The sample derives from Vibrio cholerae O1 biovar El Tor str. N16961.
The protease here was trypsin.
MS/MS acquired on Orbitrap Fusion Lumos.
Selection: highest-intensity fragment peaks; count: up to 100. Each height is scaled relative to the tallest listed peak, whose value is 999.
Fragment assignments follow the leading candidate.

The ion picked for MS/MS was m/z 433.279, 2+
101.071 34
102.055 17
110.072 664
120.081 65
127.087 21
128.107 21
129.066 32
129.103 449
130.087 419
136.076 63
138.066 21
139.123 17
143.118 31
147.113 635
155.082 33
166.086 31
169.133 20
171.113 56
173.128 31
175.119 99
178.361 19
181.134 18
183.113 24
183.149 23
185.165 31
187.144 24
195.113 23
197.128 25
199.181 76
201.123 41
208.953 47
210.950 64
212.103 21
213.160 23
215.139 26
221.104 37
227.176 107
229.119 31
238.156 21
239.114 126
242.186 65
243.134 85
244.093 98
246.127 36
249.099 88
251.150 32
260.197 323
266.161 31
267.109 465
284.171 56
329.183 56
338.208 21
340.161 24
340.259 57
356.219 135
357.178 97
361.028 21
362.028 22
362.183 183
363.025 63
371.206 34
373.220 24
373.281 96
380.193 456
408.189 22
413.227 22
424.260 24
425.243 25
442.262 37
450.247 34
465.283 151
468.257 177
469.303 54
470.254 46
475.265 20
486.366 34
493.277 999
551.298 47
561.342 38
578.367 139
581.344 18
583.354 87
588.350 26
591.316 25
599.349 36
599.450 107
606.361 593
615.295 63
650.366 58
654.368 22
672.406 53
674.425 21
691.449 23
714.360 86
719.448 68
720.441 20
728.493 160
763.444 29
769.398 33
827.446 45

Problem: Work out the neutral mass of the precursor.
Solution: 864.543 Da, found by subtracting 1.00728 from the m/z and multiplying the difference by 2.

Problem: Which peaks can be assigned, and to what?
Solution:
493.277: b(4)
110.072: imm H
147.113: y(1)
606.361: b(5)
267.109: b(2)
380.193: b(3)
129.103: y(1)-H2O
130.087: y(1)-NH3
260.197: y(2)
362.183: b(3)-H2O
728.493: y(6)
465.283: a(4)
578.367: a(5)
356.219: int(ELI)
239.114: a(2)
599.450: y(5)
227.176: int(LI)
373.281: y(3)
249.099: b(2)-H2O
243.134: int(EL)
199.181: int(LI-CO)
719.448: b(6)
242.186: y(2)-H2O
340.259: int(LII)
469.303: int(ELII)
486.366: y(4)
215.139: int(EL-CO)
588.350: b(5)-H2O
691.449: a(6)
338.208: int(ELI-H2O)
475.265: b(4)-H2O
102.055: imm E

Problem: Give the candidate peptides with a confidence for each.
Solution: HELIILK
Estimated confidence: 99%
Competing matches: none

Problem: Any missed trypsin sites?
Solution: Missed sites: 0.

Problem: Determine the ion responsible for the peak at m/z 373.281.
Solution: m/z 373.281 = y(3); the last 3 residues (ILK), charge 1+.

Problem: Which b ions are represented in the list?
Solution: b2, b3, b4, b5 and b6.

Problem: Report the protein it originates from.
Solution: Inner membrane protein (VC_0873, Q9KTM9), residues 102 to 108.